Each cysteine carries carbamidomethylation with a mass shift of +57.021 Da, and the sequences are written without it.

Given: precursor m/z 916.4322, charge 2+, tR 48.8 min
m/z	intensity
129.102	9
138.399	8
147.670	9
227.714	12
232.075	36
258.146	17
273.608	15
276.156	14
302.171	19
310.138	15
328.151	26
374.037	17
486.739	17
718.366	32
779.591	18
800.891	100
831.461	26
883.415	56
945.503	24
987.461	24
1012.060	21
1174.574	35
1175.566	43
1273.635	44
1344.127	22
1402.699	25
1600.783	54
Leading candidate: ACPTEVNDNLNQTVEK
Assignment confidence: 0.99
Modifications: only the fixed ones
Bond coverage: 8 of 15
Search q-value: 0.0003
Precursor neutral mass: 1830.850 Da
Order taken from the database: A1-C2, P3-T4, N7-D8, N11-V14, E15-K16
Annotation: 800.891 is y14++, 1600.783 is y14, 1273.635 is y11, 232.075 is b2, 1174.574 is y10, 718.366 is y6, 831.461 is y7, 328.151 is int PTE, 1402.699 is y12, 945.503 is y8, 258.146 is y2-H2O, 310.138 is int PTE-H2O, 276.156 is y2, 129.102 is y1-H2O

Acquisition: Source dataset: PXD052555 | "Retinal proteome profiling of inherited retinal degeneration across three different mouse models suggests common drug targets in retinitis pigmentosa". The sample was prepared from Mus musculus. Frozen retinas ground in liquid nitrogen, lysed in SDC buffer, reduced with TCEP, alkylated with chloroacetamide, digested with Lys-C and trypsin, desalted on C18; label-free DDA LC-MS/MS on Q Exactive, MaxQuant/MaxLFQ quantification. Recorded for this sample: material: retina; genotype: wild type; health: healthy; time: postnatal day 38; setting: dark rearing to postnatal day 28, then cyclic light rearing for 9 days; sex: male. Peptides were produced with trypsin as the protease. Instrument: Q Exactive (fragmentation by HCD).